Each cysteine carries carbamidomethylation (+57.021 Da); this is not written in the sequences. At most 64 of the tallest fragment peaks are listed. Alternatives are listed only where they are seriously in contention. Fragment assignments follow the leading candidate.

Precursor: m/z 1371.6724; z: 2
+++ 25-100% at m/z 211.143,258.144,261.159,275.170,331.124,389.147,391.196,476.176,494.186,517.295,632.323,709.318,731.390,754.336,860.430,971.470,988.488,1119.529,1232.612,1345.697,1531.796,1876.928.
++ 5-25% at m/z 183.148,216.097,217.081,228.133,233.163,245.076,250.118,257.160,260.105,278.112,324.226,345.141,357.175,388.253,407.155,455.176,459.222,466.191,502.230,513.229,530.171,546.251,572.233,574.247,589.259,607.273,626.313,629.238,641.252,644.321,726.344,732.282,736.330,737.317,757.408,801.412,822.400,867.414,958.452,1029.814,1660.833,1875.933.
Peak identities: {"1119.529": "y9", "1345.697": "y11", "632.323": "y5", "1232.612": "y10", "331.124": "internal SEN", "754.336": "b6", "517.295": "y4", "258.144": "y2-NH3", "391.196": "internal NYI", "860.430": "y7", "731.390": "y6", "389.147": "internal MQE", "494.186": "internal SENY", "1531.796": "y13", "988.488": "y8", "971.470": "y8-NH3", "261.159": "b2", "275.170": "y2", "217.081": "internal SE", "233.163": "a2", "1660.833": "y14", "245.076": "internal DE", "388.253": "y3", "278.112": "internal NY", "736.330": "b6-H2O", "459.222": "b4-H2O", "1875.933": "y16", "574.247": "b5-NH3", "502.230": "internal IMQE", "257.160": "y2-H2O", "260.105": "internal MQ", "867.414": "b7", "250.118": "internal NY-CO", "357.175": "internal QEV", "737.317": "b6-NH3", "726.344": "a6", "216.097": "internal SQ", "407.155": "internal ENY", "345.141": "internal SQE"}
Possible identities:
1. LFSENYISQESVLIMQEVDEIQK (prob. 0.99)
PTMs: none; Theoretical neutral mass: 2741.3470 Da; Mass error: -6.1 ppm; Explained intensity: 69%; Backbone bonds with an ion: 15 of 22; Species: Flavobacterium johnsoniae; Observed mass: 2741.330 Da; Order not fixed by the main ion series: L1-F2, S3-Y6, S8-Q9, S11-V12, Q22-K23

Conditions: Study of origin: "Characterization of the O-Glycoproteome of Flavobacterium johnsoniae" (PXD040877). Biological source: Flavobacterium johnsoniae UW101. Conditions of this sample: strain: UW101; material: soluble fraction; extract: SDS-PAGE gel bands, trypsin digest. Enzyme: trypsin. Measurements were performed with Orbitrap Fusion Lumos as the instrument.